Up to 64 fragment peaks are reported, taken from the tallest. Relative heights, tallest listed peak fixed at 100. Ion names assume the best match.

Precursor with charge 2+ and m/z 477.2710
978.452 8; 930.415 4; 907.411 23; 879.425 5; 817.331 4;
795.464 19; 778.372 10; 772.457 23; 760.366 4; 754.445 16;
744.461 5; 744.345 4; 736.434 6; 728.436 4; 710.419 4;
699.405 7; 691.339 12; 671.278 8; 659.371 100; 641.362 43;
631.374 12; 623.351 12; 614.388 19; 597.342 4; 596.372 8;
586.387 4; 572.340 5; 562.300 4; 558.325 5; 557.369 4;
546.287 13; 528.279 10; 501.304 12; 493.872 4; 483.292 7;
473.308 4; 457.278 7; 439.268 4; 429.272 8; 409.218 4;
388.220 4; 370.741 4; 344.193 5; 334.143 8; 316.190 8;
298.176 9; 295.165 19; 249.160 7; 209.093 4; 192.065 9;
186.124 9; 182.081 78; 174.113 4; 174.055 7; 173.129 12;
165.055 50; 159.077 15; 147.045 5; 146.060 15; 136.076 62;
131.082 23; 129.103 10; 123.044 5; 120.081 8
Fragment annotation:
ion	m/z
a2	131.082
immonium Y	136.076
b2	159.077
y1	182.081
internal GK	186.124
y2	295.165
internal TTL-H2O	298.176
internal TTL	316.190
b4	344.193
internal GKTT	388.220
internal TTLL	429.272
b6-H2O	528.279
b6	546.287
a7	631.374
b7-H2O	641.362
b7	659.371
a8	744.461
b8-H2O	754.445
b8	772.457
y7	795.464
Best match: SAGKTTLLY [confident, 99%]
Mods: none
Elemental formula: C43H72N10O14
Calculated monoisotopic mass: 952.5229 Da
Intensity explained: 57%
Bonds covered: 5 of 8
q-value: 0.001
Protein: ADP-ribosylation factor-like protein 11 (ARL11, Q969Q4)
Residues: 22-30
Observed mass: 952.527 Da
Order not fixed by the main ion series: S1-A2, G3-K4

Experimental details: Material from Homo sapiens was analysed. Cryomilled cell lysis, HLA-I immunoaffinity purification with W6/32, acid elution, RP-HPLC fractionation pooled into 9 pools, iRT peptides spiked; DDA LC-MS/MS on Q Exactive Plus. Experimental condition: strain: C1R.B*35:01; material: B-lymphoblastoid cells; genotype: transfected with HLA-B*35:01; treatment: uninfected; extract: HLA class I peptides immunopurified with W6/32 antibody; fraction: pool 6. These are peptides measured without any protease digest.